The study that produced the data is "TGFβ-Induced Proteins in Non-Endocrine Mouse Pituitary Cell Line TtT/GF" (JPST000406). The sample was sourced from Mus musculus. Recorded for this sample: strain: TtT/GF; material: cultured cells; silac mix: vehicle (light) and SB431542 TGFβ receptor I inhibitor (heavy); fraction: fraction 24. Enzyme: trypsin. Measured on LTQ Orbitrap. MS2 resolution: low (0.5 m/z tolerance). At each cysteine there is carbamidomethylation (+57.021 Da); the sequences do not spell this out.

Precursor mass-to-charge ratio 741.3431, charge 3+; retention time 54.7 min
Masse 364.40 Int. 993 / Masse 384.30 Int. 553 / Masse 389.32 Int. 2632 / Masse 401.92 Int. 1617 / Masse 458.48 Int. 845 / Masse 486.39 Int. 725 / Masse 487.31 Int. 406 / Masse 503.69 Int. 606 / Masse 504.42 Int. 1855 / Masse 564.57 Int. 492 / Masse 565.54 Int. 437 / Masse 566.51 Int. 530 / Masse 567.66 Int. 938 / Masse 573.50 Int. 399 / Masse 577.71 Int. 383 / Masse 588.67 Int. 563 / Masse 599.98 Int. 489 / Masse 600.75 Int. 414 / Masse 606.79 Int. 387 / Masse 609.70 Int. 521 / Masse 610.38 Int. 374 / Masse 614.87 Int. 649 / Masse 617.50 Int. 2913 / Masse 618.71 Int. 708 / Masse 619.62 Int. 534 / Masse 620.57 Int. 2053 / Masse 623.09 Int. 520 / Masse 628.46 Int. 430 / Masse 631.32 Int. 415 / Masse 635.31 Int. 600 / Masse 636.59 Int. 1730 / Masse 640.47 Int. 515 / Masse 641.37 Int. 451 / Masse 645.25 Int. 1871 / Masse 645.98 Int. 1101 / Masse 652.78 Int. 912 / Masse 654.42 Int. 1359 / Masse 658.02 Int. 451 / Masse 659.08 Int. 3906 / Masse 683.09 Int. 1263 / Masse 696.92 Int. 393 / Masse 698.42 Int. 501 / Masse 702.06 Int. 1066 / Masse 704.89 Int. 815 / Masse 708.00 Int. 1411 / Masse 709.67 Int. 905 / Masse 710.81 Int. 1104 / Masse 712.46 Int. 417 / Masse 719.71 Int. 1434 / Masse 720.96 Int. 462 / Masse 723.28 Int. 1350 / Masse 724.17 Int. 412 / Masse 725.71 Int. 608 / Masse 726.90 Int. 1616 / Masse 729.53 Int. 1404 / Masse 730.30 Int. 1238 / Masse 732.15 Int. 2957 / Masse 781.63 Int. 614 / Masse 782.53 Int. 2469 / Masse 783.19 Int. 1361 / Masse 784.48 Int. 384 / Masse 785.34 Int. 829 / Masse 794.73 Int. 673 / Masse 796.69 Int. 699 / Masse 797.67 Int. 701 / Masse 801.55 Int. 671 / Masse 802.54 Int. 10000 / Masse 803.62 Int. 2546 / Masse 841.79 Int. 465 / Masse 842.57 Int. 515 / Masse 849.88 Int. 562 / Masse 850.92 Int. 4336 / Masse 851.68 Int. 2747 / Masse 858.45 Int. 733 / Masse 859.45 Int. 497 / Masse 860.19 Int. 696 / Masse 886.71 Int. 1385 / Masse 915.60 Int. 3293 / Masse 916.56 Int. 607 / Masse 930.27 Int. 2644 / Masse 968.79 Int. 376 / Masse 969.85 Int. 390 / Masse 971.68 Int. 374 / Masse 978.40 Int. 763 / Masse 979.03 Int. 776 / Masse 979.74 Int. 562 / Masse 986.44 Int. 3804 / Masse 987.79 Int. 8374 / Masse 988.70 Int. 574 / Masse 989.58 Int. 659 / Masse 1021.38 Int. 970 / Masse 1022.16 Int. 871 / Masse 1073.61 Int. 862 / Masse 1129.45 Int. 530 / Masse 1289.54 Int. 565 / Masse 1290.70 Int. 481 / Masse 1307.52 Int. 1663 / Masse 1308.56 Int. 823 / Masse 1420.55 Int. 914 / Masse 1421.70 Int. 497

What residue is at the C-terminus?
R (arginine).

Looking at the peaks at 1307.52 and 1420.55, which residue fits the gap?
That is a gap of 113.03, so it matches leucine or isoleucine (L/I) (residue mass 113.08).

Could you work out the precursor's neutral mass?
The calculation (m/z − 1.00728) × 3 returns 2221.007 Da.

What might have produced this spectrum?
{"TFDSAHAQMCSAIGQLDHAR[Label:13C(6)]": "99%"}

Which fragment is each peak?
y3 (389.32), y4 (504.42), y7 (802.54), y7²⁺ (401.92), y8 (915.60), y8²⁺ (458.48), y10 (1073.61), y12²⁺ (683.09), y14²⁺ (782.53), y15²⁺ (850.92), y16²⁺ (886.71), y17²⁺ (930.27), y17³⁺ (620.57), y18²⁺ (987.79), y19³⁺ (708.00), b8 (858.45), b9 (989.58), b12 (1307.52), b12²⁺ (654.42), b13 (1420.55), b13²⁺ (710.81), b16²⁺ (860.19), b19²⁺ (1021.38), y7-H2O (784.48), b7-H2O (712.46), y5 or y11²⁺ (617.50), y18³⁺ or b6 (659.08), b13-H2O²⁺ or y19-H2O³⁺ (702.06), b8 M+1 (859.45), y8 M+1 (916.56), b12 M+1 (1308.56), b13 M+1 (1421.70)

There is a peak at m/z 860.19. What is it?
At m/z 860.19 the ion is b16²⁺, which denotes the first 16 residues (TFDSAHAQMCSAIGQL), charge 2+.

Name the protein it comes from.
Protein PML (Pml, Q60953), residues 257 to 276.

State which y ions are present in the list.
y3, y4, y7, y8, y10, y12, y14, y15, y16, y17, y18 and y19.

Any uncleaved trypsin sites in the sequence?
No site was missed.